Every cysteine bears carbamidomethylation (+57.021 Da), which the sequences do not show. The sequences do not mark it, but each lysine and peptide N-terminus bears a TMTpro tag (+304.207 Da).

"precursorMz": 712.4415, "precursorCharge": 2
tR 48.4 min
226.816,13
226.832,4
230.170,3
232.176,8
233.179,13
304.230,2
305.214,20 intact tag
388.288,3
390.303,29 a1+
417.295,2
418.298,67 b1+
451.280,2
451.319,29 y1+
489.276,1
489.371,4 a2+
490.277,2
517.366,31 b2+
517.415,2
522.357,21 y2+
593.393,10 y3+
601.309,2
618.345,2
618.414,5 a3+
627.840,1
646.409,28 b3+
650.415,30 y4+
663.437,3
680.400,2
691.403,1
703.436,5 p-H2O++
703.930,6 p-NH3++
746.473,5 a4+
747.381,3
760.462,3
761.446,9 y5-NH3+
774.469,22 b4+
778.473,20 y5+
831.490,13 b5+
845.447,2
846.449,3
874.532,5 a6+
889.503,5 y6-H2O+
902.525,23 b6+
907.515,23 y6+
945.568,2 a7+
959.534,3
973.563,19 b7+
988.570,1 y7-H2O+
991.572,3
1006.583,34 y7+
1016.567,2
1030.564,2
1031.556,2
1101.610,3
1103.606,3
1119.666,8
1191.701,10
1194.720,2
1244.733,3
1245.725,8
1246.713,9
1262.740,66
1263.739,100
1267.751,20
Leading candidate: IVEQGAAK [0.99]
Modifications: only the fixed ones
Monoisotopic mass: 1422.8692 Da
Precursor mass error: -0.5 ppm
Backbone bonds with an ion: 7 of 7
Observed mass: 1422.868 Da

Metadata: Proteins were subjected to digestion with trypsin. Mass spectrometer used: Orbitrap Fusion Lumos.